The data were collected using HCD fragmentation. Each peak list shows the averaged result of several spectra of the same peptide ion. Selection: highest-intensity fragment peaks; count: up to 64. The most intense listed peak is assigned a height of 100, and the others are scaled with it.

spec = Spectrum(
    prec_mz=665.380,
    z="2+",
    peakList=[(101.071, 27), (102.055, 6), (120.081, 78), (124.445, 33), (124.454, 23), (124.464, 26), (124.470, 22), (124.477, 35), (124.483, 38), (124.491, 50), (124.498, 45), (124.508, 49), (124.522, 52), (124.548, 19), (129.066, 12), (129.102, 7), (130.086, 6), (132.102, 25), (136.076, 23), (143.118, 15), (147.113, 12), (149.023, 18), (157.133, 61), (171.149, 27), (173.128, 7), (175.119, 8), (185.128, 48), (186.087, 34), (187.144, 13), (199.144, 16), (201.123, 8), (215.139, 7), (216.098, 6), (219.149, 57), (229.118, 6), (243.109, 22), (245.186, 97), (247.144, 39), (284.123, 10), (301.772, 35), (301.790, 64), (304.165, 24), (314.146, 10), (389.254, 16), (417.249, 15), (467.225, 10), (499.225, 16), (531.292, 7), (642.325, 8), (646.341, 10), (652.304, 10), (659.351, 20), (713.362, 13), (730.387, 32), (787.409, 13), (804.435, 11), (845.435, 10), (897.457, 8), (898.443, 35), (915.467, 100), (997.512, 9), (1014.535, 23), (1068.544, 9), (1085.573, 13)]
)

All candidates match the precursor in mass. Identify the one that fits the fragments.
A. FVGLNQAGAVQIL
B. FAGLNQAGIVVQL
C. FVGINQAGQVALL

Choice C (FVGINQAGQVALL). Match counts for b and y ions: 10 for A, 1 for B and 12 for C.

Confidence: 0.99
Interpreted peaks:
915.467	b9+
245.186	y2+
120.081	Imm-F
219.149	a2+
247.144	b2+
898.443	b9-NH3+
730.387	b7+
101.071	Imm-Q
132.102	y1+
304.165	b3+
1014.535	b10+
659.351	b6+
389.254	a4+
417.249	b4+
1085.573	b11+
713.362	b7-NH3+
787.409	b8+
314.146	internal-NQA
1068.544	b11-NH3+
997.512	b10-NH3+
897.457	b9-H2O+
642.325	b6-NH3+
531.292	b5+